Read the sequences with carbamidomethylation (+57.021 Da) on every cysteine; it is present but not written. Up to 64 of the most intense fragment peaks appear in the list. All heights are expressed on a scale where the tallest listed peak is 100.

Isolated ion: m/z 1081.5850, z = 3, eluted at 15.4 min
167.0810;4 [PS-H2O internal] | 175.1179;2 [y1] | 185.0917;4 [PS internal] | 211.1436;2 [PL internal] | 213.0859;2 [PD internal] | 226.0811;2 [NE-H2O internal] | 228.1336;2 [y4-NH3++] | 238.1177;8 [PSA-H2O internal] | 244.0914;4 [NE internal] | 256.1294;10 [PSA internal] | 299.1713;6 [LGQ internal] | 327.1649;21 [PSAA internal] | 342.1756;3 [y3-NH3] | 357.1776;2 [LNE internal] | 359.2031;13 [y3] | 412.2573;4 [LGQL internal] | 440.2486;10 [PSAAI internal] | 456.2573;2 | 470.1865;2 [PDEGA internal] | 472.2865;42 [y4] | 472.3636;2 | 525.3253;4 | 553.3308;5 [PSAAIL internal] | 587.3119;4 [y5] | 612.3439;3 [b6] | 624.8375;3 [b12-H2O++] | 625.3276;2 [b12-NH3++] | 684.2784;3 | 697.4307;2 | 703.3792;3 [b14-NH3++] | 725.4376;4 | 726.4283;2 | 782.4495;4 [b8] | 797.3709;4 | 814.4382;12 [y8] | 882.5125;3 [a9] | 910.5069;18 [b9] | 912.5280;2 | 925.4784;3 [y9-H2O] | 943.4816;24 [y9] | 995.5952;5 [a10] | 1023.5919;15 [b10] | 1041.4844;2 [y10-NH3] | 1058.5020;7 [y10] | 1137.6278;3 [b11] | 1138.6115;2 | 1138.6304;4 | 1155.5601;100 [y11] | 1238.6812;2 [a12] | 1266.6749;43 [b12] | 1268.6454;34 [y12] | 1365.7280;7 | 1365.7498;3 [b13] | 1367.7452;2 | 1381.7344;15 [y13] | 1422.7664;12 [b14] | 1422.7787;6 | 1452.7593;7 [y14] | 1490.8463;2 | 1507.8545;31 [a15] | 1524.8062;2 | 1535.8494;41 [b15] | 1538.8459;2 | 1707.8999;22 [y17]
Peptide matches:
* RPLSASLGQLNEVGLPSAAILPDEGAVDLPSR (0.99)
Formula: C141H236N40O47
Calculated mass: 3241.7307 Da
Mass error: +0.8 ppm
Matched intensity: 92%
Bonds covered: 20 of 31
Observed mass: 3241.733 Da

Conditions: Digest: trypsin. Data were collected on Orbitrap Fusion Lumos.